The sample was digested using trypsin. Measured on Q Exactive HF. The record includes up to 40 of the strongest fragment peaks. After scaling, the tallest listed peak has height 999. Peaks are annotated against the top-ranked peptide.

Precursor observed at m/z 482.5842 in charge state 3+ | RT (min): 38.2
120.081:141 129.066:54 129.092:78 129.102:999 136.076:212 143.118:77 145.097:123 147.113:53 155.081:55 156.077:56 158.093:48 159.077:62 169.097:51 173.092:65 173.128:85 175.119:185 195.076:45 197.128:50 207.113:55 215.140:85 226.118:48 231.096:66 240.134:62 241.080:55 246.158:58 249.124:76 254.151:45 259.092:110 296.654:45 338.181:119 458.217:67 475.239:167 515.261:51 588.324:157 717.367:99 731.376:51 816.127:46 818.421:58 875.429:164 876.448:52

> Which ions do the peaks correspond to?
| m/z | ion |
|---|---|
| 175.12 | y1 +R |
| 338.18 | y2 +Y |
| 475.24 | y3 +H |
| 588.32 | y4 +L |
| 717.37 | y5 +E |
| 818.42 | y6 +T |
| 875.43 | y7 +G |
| 458.22 | b4 |
| 158.09 | y1-NH3 |
| 136.08 | Imm-Y |

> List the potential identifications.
{"AKEELGTELHYR": "99%"}

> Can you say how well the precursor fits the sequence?
Calc. m/z 482.5843, error -0.2 ppm.

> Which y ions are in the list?
y1, y2, y3, y4, y5, y6 and y7.

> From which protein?
D-arabinitol 2-dehydrogenase [ribulose-forming] (IFM53868_06366, A0ABQ1AZN9, Aspergillus udagawae), residues 82 to 93 (other genes whose proteins hold it: 5).

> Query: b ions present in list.
b4.